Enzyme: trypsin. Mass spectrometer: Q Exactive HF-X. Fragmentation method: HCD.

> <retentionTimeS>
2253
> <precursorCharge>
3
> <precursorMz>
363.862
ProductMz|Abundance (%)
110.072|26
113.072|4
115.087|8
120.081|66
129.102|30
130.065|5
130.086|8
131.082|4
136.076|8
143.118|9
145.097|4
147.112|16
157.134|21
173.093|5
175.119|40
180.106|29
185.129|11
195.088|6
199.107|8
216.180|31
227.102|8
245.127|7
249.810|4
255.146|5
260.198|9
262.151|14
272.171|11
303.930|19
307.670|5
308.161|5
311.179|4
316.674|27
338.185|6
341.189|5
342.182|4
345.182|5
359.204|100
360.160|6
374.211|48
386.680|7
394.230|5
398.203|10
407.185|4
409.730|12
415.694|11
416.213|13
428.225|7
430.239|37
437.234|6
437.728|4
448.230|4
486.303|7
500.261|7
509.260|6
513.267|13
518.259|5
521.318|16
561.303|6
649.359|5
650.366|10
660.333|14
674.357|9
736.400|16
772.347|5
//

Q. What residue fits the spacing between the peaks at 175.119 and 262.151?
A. Observed difference: 87.032. Matching residue: serine (S). Residue mass: 87.032.

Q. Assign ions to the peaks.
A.
175.119  y(1)
262.151  y(2)
359.204  y(3)
180.106  y(3)++
430.239  y(4)
674.357  y(6)
173.093  b(2)
416.213  b(4)
513.267  b(5)
660.333  b(6)
245.127  y(2)-NH3
341.189  y(3)-H2O
342.182  y(3)-NH3
386.680  y(7)-NH3++
398.203  b(4)-H2O
145.097  a(2)
120.081  F immonium

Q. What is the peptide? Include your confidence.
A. ATKDPFAPSR, probability 99%

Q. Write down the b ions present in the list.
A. b2, b4, b5 and b6.

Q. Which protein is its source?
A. N-terminal kinase-like protein (Scyl1, Q9EQC5), residues 475 to 484.